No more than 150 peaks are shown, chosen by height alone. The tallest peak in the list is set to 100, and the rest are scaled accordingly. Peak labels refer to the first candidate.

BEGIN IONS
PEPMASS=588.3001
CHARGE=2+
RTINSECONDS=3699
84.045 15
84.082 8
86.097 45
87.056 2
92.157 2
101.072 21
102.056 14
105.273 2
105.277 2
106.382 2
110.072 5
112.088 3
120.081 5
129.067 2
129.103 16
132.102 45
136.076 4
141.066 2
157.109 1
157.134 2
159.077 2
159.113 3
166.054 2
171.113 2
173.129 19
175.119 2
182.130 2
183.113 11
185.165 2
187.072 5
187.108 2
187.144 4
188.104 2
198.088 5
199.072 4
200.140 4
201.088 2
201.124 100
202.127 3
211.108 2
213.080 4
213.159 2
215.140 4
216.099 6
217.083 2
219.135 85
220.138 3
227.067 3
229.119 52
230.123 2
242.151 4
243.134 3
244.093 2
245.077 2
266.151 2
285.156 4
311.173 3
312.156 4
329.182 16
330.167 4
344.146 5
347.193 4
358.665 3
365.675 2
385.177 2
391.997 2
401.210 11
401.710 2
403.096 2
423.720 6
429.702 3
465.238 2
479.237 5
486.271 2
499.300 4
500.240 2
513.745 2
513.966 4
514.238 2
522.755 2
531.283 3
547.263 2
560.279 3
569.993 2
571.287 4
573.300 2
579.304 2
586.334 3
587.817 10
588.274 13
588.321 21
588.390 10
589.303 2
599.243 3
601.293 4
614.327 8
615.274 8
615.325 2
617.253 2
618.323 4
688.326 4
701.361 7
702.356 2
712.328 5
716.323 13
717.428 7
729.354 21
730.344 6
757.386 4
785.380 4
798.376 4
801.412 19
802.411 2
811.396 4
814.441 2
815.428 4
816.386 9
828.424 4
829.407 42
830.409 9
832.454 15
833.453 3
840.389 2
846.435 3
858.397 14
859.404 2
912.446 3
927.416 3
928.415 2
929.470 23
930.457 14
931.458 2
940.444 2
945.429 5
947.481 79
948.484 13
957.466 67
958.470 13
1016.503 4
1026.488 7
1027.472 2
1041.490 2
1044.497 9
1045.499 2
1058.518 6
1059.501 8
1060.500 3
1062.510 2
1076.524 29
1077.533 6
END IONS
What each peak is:
| m/z | ion |
|---|---|
| 132.102 | y1 +L |
| 219.135 | y2 +S |
| 347.193 | y3 +Q |
| 717.428 | y6 +RTL |
| 832.454 | y7 +D |
| 947.481 | y8 +D |
| 1076.524 | y9 +E |
| 229.119 | b2 +VE |
| 344.146 | b3 +D |
| 615.274 | b5 +DR |
| 716.323 | b6 +T |
| 358.665 | b6^2 |
| 829.407 | b7 +L |
| 957.466 | b8 +Q |
| 479.237 | b8^2 |
| 1044.497 | b9 +S |
| 522.755 | b9^2 |
| 329.182 | y3-18 |
| 330.167 | y3-17 |
| 814.441 | y7-18 |
| 815.428 | y7-17 |
| 929.470 | y8-18 |
| 930.457 | y8-17 |
| 465.238 | y8-18^2 |
| 1058.518 | y9-18 |
| 1059.501 | y9-17 |
| 211.108 | b2-18 |
| 811.396 | b7-18 |
| 940.444 | b8-17 |
| 1026.488 | b9-18 |
| 1027.472 | b9-17 |
| 513.745 | b9-18^2 |
| 514.238 | b9-17^2 |
| 201.124 | a2 |
| 688.326 | a6 |
| 801.412 | a7 |
| 1016.503 | a9 |
| 187.144 | internal-TL-28 |
| 188.104 | internal-QS-28 |
| 198.088 | internal-QS-18 |
| 215.140 | internal-TL |
| 216.099 | internal-QS |
| 217.083 | internal-ED-28 |
| 227.067 | internal-ED-18 |
| 242.151 | internal-LQ |
| 245.077 | internal-ED |
| 486.271 | internal-DRTL |
| 499.300 | internal-RTLQ |
| 84.045 | imm(E-18) |
| 86.097 | imm(L/I) |
| 101.072 | imm(Q) |
| 102.056 | imm(E) |
| 112.088 | imm(R-17) |
| 202.127 | a2 isotope |
| 220.138 | y2 isotope |
| 230.123 | b2 isotope |
| 802.411 | a7 isotope |
| 830.409 | b7 isotope |
| 833.453 | y7 isotope |
| 931.458 | y8-17 isotope |
| 948.484 | y8 isotope |
| 958.470 | b8 isotope |
| 1045.499 | b9 isotope |
| 1060.500 | y9-17 isotope |
| 1077.533 | y9 isotope |
Proposed sequence: VEDDRTLQSL
Estimated confidence: firm
PTMs: none
Formula: C48H82N14O20
Precursor mass error: +2.3 ppm
Bonds covered: 9 of 9
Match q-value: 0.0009
Source protein: Nuclear pore complex protein Nup205 (NUP205, Q92621)
Protein positions: 1530-1539
Species: Homo sapiens
Observed mass: 1174.586 Da

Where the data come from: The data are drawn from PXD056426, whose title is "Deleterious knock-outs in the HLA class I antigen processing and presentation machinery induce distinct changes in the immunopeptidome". Origin (species): Homo sapiens. The sample: strain: HAP1; material: cultured cells; extract: HLA class I immunopeptides (W6/32 immunoprecipitation). Sample preparation did not include digestion with a protease. The mass spectrometer used was Q Exactive HF, with HCD as the fragmentation method.